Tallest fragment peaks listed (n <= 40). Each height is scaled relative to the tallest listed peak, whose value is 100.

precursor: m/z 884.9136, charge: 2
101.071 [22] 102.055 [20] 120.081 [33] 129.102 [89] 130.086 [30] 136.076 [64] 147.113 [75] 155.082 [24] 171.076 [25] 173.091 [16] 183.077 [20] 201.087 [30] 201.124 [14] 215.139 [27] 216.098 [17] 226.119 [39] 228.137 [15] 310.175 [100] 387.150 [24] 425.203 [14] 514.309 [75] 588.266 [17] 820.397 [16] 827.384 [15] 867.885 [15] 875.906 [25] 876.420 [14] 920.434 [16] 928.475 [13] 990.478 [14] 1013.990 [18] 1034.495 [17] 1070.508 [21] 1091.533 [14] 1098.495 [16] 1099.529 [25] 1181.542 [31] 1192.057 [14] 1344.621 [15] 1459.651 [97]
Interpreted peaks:
m/z 101.07: Imm-Q
m/z 102.06: a1
m/z 129.10: y1-H2O
m/z 130.09: y1-NH3
m/z 136.08: Imm-Y
m/z 147.11: y1
m/z 173.09: a2
m/z 183.08: b2-H2O
m/z 201.09: b2
m/z 310.18: y2
m/z 387.15: b4
m/z 425.20: y3
m/z 588.27: y4
m/z 820.40: y13²⁺
m/z 875.91: p-H2O²⁺
m/z 928.48: y7
m/z 1181.54: b10
m/z 1344.62: b11
m/z 1459.65: b12
What it could be:
1. (+42.01)-SAEGYQYRALYDYK (confidence 0.99)
Theoretical neutral mass: 1767.8104 Da
Mass error: +1.3 ppm
Share of listed intensity explained: 61%
Backbone bonds with an ion: 8 of 13
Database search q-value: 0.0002
Organism: Homo sapiens
Precursor neutral mass: 1767.813 Da
Residues the ladder does not order: E3-G4, Y5-Y7, R8-L10

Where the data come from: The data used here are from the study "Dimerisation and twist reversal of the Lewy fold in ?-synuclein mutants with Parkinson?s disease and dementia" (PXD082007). Source species: Homo sapiens. Sample conditions: material: brain; extract: sarkosyl-insoluble fraction; method: label-free LC-MS/MS, Q Exactive Plus. The protein sample was treated with trypsin for digestion. Fragmented using HCD.